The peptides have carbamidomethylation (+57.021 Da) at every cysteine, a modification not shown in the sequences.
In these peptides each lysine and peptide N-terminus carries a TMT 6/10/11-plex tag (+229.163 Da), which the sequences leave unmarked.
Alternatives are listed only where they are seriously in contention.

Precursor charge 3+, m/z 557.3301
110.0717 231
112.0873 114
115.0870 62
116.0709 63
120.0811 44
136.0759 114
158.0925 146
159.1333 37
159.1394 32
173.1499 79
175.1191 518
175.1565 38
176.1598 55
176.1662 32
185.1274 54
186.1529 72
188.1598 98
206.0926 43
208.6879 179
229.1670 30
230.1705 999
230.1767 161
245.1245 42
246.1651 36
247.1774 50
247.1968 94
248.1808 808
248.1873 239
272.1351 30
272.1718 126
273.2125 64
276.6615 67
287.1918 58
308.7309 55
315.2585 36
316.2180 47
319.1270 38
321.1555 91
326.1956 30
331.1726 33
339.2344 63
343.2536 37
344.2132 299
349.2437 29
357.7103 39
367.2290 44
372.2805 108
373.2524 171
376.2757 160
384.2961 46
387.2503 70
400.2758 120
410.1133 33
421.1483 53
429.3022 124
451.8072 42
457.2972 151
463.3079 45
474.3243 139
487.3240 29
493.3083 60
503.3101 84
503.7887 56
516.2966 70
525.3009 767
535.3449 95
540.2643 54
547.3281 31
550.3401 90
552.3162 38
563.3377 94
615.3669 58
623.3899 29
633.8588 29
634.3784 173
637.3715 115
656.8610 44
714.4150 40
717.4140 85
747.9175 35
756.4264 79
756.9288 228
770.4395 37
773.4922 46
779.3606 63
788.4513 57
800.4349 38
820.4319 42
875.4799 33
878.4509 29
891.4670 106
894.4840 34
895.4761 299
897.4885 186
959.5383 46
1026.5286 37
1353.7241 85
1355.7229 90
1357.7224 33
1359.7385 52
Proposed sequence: GKEPYSSSK (good, 90%)
Elemental formula: C66[13C]12H127N14[15N]3O22
Matched intensity: 19%
Bond coverage: 8 of 8
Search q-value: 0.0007
Source protein: 3-keto-steroid reductase/17-beta-hydroxysteroid dehydrogenase 7 (HSD17B7, P56937)
Location: 189-197
Protein's organism: Homo sapiens
Measured neutral mass: 1668.968 Da
Stretches of unproven order: none
Ion assignments: 136.0759 is immonium Y | 230.1705 is whole tag | 287.1918 is b(1) | 376.2757 is y(1) | 387.2503 is b(3)^2+ | 463.3079 is y(2) | 550.3401 is y(3) | 552.3162 is b(6)-NH3^2+ | 637.3715 is y(4) | 773.4922 is b(3) | 800.4349 is y(5) | 897.4885 is y(6) | 1026.5286 is y(7)

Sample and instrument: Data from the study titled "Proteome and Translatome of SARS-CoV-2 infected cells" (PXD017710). Sample from Homo sapiens. Sample conditions: run type: fraction series; material: cells; fraction: 5. Proteins were proteolysed with trypsin. Measured on Q Exactive HF (HCD).